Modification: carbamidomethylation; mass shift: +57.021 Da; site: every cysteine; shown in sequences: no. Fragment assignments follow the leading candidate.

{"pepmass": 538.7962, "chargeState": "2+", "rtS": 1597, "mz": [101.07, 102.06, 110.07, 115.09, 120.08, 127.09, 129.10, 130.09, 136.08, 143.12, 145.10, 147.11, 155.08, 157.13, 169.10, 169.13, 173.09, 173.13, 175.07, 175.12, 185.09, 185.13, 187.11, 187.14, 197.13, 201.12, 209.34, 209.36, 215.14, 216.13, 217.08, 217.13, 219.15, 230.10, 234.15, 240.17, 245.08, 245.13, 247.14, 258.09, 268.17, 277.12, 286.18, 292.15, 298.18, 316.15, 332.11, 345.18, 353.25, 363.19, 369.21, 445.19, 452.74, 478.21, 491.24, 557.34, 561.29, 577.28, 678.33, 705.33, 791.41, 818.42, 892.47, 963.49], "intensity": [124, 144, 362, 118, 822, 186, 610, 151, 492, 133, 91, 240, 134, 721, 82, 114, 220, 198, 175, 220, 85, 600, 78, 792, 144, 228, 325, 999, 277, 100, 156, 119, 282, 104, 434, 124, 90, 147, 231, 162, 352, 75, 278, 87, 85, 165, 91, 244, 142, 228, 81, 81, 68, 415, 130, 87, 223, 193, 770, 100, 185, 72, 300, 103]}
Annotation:
- 147.11: y1
- 234.15: y2
- 363.19: y3
- 478.21: y4
- 577.28: y5
- 678.33: y6
- 791.41: y7
- 892.47: y8
- 963.49: y9
- 185.13: b2
- 286.18: b3
- 129.10: y1-H2O
- 130.09: y1-NH3
- 216.13: y2-H2O
- 345.18: y3-H2O
- 268.17: b3-H2O
- 157.13: a2
- 316.15: int(TVD)
- 332.11: int(DES)
- 445.19: int(TVDE)
- 102.06: immonium E
Potential peptides:
1) LATITVDESK (very high, 99%)
Formula: C46H81N11O18 | Error: +1.6 ppm | Explained intensity: 42% | Bonds covered: 9 of 9 | Measured neutral mass: 1075.578 Da | Order not shown by the fragments: none

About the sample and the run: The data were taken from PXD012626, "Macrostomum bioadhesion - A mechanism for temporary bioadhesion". The origin of the sample is Macrostomum lignano. Sample conditions: strain: DV1. The protein sample was treated with trypsin for digestion. The spectra come from Q Exactive, and fragmentation was by HCD.